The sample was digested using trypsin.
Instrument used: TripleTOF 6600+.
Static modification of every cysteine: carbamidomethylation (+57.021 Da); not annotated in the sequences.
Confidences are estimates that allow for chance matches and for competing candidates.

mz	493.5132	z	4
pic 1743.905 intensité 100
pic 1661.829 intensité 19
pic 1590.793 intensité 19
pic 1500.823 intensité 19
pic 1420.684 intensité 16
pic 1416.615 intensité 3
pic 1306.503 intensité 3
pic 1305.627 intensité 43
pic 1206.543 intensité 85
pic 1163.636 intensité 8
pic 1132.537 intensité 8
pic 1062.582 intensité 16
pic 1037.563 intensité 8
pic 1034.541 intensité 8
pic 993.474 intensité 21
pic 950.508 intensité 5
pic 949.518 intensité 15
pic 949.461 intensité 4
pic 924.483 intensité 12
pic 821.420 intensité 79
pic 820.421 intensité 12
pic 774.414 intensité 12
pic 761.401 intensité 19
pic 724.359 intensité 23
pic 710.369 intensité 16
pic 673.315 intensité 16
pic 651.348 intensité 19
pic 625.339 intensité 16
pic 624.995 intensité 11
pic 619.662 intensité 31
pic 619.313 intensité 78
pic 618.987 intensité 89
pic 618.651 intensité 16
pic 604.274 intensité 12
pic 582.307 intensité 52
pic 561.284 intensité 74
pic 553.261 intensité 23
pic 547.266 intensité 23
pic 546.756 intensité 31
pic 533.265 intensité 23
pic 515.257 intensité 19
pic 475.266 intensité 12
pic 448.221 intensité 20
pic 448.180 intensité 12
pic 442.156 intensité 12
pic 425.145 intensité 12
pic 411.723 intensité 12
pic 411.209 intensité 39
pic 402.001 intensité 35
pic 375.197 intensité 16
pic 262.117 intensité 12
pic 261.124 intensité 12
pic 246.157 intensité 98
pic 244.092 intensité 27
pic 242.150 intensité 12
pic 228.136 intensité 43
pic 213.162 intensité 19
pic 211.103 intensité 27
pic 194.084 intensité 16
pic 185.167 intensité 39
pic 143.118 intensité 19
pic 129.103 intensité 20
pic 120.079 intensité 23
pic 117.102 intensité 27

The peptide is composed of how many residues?
A total of 17 residues.

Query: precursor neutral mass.
Result 1970.024 Da; calc: (m/z − 1.00728) × 4.

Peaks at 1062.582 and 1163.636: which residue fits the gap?
gap=101.054; residue=threonine (T); residue mass=101.048

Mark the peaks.
| m/z | ion |
|---|---|
| 228.136 | b2 |
| 246.157 | y2 |
| 411.209 | y7(2+) |
| 448.221 | y4 |
| 475.266 | y8(2+) |
| 724.359 | y6 |
| 821.420 | y7 |
| 949.518 | y8 |
| 1062.582 | y9 |
| 1163.636 | y10 |
| 1500.823 | y13 |
| 1743.905 | y15 |

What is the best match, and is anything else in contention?
VQNESLHTIKPYLSDAR (0.99)

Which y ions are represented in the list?
y2, y4, y6, y7, y8, y9, y10, y13 and y15.